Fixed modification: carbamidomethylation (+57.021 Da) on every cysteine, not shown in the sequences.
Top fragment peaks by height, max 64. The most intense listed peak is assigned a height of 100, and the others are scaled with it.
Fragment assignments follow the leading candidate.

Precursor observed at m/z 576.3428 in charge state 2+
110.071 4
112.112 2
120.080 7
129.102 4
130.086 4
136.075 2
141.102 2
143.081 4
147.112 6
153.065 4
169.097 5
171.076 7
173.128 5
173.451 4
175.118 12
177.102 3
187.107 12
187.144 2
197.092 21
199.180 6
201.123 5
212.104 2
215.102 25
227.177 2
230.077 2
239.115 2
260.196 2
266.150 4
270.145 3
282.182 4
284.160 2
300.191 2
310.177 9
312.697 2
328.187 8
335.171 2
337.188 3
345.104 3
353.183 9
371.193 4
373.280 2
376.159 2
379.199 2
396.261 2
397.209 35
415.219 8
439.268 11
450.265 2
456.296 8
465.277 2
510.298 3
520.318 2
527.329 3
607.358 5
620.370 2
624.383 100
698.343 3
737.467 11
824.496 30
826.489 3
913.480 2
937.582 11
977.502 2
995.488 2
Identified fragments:
- y1, 175.12
- y4, 456.30
- y5, 527.33
- y6, 624.38
- y6²⁺, 312.70
- y7, 737.47
- y8, 824.50
- y9, 937.58
- b2, 215.10
- b3, 328.19
- b4, 415.22
- y4-NH3, 439.27
- y6-NH3, 607.36
- b2-H2O, 197.09
- b3-H2O, 310.18
- b4-H2O, 397.21
- b5-H2O, 510.30
- a2, 187.11
- a3, 300.19
- internal-PA-CO, 141.10
- internal-PA, 169.10
- internal-SL-CO, 173.13
- internal-SL, 201.12
- internal-PAP, 266.15
- internal-LPA, 282.18
- internal-PAPA, 337.19
Best candidate: (+26)-TSLSLPAPAIR 0.85; or something else 0.15
PTMs: an acetaldehyde adduct on the N-terminus; Calculated mass: 1150.6710 Da; Error: +0.0 ppm; From protein: Phospholipid phosphatase 3 (Plpp3, Q99JY8); Residues: 283-293; Neutral mass: 1150.671 Da; Order not fixed by the main ion series: T1-S2, P8-I10

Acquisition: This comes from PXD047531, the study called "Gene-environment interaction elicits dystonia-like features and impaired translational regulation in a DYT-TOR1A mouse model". Sample organism: Mus musculus. The study tests whether a peripheral nerve crush injury triggers dystonia-like movement in mice carrying the DYT-TOR1A knock-in mutation, compared with wild-type mice. Cortex, striatum and cerebellum from injured and naive animals were profiled by proteomics as part of a multi-omic analysis. Experimental condition: material: cerebral cortex; treatment: naive (no nerve injury); fraction: 5. The digestion used trypsin. Acquired on Orbitrap Fusion with HCD.